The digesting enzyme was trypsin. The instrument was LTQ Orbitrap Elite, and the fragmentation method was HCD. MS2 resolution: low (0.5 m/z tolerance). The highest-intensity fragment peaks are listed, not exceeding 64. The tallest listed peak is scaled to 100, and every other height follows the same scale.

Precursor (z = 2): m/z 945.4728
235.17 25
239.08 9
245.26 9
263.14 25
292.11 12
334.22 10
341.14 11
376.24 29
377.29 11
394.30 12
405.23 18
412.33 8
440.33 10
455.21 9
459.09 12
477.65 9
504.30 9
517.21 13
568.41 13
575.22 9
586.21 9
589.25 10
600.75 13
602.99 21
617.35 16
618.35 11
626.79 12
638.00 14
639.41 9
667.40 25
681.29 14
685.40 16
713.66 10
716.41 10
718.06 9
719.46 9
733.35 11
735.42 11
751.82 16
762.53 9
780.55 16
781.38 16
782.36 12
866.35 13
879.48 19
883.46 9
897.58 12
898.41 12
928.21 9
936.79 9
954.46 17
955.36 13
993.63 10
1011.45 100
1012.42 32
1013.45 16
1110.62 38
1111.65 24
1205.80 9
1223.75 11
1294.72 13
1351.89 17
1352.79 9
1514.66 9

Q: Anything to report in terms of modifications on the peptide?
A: No, none to report.

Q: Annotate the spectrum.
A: 412.33 y3+ +QHK | 685.40 y6+ +ASD | 897.58 y8+ +PD | 954.46 y9+ +G | 1011.45 y10+ +G | 1110.62 y11+ +V | 1223.75 y12+ +L | 1294.72 y13+ +A | 1514.66 y15+ +YG | 263.14 b2+ +YV | 376.24 b3+ +L | 667.40 b6+ +YGA | 780.55 b7+ +L | 993.63 b10+ +VGG | 1205.80 b12+ +PD | 394.30 y3-H2O+ | 245.26 b2-H2O+ | 762.53 b7-H2O+ | 235.17 a2+ | 568.41 a5+ | 639.41 a6+ | 879.48 b8+ or y8-H2O+ | 936.79 p-H2O++ | 377.29 b3+ isotope | 955.36 y9+ isotope | 1012.42 y10+ isotope | 1111.65 y11+ isotope

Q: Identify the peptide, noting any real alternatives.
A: YVLYGALVGGPDASDQHK (99%)